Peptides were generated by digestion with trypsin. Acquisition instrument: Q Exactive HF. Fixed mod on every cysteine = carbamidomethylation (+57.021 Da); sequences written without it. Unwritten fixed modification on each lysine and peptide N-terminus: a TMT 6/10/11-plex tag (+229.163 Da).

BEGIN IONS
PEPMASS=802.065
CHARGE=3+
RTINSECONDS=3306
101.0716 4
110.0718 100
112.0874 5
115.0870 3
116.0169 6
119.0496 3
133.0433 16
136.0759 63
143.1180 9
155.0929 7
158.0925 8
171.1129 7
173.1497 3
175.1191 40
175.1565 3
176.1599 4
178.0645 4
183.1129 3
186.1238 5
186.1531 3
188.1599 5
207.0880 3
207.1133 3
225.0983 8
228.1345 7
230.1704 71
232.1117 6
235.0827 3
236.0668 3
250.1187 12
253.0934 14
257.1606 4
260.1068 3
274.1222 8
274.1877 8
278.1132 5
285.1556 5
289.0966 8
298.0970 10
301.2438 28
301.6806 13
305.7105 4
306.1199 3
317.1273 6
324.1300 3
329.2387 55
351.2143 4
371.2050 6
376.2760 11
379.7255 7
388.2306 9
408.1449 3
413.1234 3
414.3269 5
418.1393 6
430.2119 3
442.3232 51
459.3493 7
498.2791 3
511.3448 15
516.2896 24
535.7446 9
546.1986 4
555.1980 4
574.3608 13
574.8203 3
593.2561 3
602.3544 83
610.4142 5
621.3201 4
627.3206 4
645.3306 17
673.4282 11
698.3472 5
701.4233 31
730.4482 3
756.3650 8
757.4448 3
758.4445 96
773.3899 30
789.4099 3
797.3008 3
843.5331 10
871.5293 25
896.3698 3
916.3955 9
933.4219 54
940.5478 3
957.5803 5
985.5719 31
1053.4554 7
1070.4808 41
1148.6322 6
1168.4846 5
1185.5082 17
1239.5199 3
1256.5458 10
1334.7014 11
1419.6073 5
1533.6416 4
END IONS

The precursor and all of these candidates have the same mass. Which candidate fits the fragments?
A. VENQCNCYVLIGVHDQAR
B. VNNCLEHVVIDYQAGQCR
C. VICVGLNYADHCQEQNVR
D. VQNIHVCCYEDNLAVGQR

The answer is C.

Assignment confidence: 0.99
Ions assigned: [(101.07, "immonium Q"), (110.07, "immonium H"), (112.09, "immonium R-NH3"), (133.04, "immonium C(cam)"), (136.08, "immonium Y"), (143.12, "int(GL-CO)"), (158.09, "y1-NH3+"), (171.11, "int(GL)"), (175.12, "y1+"), (225.10, "int(DH-CO)"), (228.13, "int(LN)"), (230.17, "cleaved tag"), (232.11, "int(CV-CO)"), (250.12, "int(NY-CO)"), (253.09, "int(DH)"), (257.16, "y2-NH3+"), (260.11, "int(CV)"), (274.12, "int(IC)"), (274.19, "y2+"), (278.11, "int(NY)"), (285.16, "int(GLN)"), (289.10, "int(CQ)"), (298.10, "int(HC)"), (301.24, "a1+"), (317.13, "int(CVG)"), (324.13, "int(ADH)"), (329.24, "b1+"), (371.21, "y3-NH3+"), (388.23, "y3+"), (413.12, "int(DHC)"), (414.33, "a2+"), (418.14, "int(CQE)"), (430.21, "int(ICVG)"), (442.32, "b2+"), (498.28, "y4-H2O+"), (516.29, "y4+"), (535.74, "y8++"), (546.20, "int(CQEQ)"), (555.20, "int(HCQE)"), (574.36, "a3+"), (593.26, "y9++"), (602.35, "b3+"), (627.32, "y5-H2O+"), (645.33, "y5+"), (673.43, "a4+"), (701.42, "b4+"), (730.45, "a5+"), (756.37, "y6-NH3+"), (758.44, "b5+"), (773.39, "y6+"), (843.53, "a6+"), (871.53, "b6+"), (916.40, "y7-NH3+"), (933.42, "y7+"), (957.58, "a7+"), (985.57, "b7+"), (1053.46, "y8-NH3+"), (1070.48, "y8+"), (1148.63, "b8+"), (1168.48, "y9-NH3+"), (1185.51, "y9+"), (1239.52, "y10-NH3+"), (1256.55, "y10+"), (1334.70, "b10+"), (1419.61, "y11+"), (1533.64, "y12+")]